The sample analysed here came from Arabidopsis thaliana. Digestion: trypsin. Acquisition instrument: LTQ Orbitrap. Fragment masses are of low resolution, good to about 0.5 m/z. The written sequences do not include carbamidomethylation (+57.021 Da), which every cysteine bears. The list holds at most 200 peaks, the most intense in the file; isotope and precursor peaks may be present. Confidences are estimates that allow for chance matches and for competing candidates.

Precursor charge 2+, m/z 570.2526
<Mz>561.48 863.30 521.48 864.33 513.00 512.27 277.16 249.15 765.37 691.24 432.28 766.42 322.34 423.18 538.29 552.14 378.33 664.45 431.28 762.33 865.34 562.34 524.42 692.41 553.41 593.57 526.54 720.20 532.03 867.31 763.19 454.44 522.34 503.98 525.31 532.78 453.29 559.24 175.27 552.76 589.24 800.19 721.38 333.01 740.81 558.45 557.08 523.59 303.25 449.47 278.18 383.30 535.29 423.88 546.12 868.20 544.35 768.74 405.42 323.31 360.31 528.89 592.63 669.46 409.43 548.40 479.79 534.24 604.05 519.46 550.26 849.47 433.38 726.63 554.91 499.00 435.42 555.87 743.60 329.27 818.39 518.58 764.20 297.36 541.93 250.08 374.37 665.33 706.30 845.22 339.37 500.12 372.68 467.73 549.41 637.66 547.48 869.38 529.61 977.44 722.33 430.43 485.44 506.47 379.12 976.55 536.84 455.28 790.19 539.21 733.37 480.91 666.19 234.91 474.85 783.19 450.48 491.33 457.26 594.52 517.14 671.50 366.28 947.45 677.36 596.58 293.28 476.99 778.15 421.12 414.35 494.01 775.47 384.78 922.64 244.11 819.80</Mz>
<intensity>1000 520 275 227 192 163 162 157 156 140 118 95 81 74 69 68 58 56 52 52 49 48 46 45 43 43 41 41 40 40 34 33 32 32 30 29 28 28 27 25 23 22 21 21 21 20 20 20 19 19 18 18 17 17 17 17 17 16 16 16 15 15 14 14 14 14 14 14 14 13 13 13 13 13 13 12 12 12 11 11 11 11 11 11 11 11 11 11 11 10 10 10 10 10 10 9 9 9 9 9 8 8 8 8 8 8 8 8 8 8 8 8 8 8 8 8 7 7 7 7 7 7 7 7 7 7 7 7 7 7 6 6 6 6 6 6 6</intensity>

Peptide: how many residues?
The peptide is 9 residues long.

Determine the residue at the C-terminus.
R, arginine.

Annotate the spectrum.
175.27 y1
249.15 a2
277.16 b2
322.34 y2
378.33 b3
431.28 b4-H2O
432.28 y7++
453.29 y3
521.48 precursor-H3PO4++
524.42 y4
561.48 precursor-H2O++
589.24 b6-H3PO4
664.45 y6-H3PO4
665.33 y6-H3PO4 iso1
691.24 y5
692.41 y5 iso1
720.20 b7-H3PO4
721.38 b7-H3PO4 iso1
762.33 y6
765.37 y7-H3PO4
766.42 y7-H3PO4 iso1
800.19 b7-H2O
863.30 y7
864.33 y7 iso1
867.31 b8-H3PO4
868.20 b8-H3PO4 iso1

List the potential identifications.
YLTAS(ph)AMFR
Reliability: 0.99
Other possibilities: none found

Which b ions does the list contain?
b2 and b3.

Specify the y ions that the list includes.
y1, y2, y3, y4, y5, y6 and y7.

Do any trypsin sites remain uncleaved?
No missed cleavages.